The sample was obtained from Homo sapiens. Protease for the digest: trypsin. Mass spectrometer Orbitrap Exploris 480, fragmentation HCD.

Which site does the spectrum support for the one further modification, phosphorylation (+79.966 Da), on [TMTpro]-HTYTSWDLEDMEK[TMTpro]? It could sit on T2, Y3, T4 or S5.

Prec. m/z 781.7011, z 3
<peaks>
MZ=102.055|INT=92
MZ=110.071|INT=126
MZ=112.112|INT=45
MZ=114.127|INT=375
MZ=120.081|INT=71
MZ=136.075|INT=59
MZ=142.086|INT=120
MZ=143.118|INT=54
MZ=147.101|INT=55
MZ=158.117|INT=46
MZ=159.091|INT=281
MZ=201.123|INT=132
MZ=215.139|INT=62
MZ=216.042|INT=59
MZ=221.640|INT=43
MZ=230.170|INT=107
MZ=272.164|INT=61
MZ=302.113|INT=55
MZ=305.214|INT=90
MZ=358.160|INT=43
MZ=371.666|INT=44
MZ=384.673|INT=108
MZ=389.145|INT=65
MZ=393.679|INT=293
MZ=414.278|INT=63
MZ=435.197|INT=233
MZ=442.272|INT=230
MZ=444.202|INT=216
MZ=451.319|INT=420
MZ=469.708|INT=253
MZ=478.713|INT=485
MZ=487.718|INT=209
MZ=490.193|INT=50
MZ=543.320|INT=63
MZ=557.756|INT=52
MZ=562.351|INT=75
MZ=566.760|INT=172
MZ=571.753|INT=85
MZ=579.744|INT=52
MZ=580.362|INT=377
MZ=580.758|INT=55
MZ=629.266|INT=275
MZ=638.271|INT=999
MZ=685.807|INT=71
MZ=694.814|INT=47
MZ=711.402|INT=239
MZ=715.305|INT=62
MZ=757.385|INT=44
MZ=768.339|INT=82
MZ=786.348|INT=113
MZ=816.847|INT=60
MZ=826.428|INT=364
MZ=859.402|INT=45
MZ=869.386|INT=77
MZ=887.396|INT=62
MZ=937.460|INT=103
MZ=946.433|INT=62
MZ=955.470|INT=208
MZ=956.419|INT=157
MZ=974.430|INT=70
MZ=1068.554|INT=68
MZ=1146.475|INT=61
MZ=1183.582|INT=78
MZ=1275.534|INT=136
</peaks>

The modification sits at Y3, so the peptide is [TMTpro]-HTY[Phospho]TSWDLEDMEK[TMTpro]. Y3, not T2, is consistent with b2++ at 272.164 and b2 at 543.320. Supporting ion data: b3++ at 393.679 and b3 at 786.348. Fit: Y3, not T4. Compatible with b3++ at 393.679, b4++ at 444.202 and b3 at 786.348: Y3. Not compatible: S5.

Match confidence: secure
Peak assignments: {"102.06": "immonium E", "110.07": "immonium H", "136.08": "immonium Y", "159.09": "immonium W", "216.04": "immonium Y(ph)", "221.64": "b1++", "272.16": "b2++", "302.11": "int WD", "305.21": "tag ion", "358.16": "int DLE", "384.67": "b3-H2O++", "389.15": "int SWD", "393.68": "b3++", "414.28": "a1", "435.20": "b4-H2O++", "442.27": "b1", "444.20": "b4++", "451.32": "y1", "478.71": "b5-H2O++", "487.72": "b5++", "490.19": "int TSWD", "543.32": "b2", "562.35": "y2-H2O", "571.75": "b6-H2O++", "580.36": "y2", "580.76": "b6++", "629.27": "b7-H2O++", "638.27": "b7++", "685.81": "b8-H2O++", "694.81": "b8++", "711.40": "y3", "768.34": "b3-H2O", "786.35": "b3", "816.85": "b10++", "826.43": "y4", "859.40": "a4", "869.39": "b4-H2O", "887.40": "b4", "937.46": "y5-H2O", "946.43": "a5", "955.47": "y5", "956.42": "b5-H2O", "974.43": "b5", "1068.55": "y6", "1183.58": "y7", "1275.53": "b7"}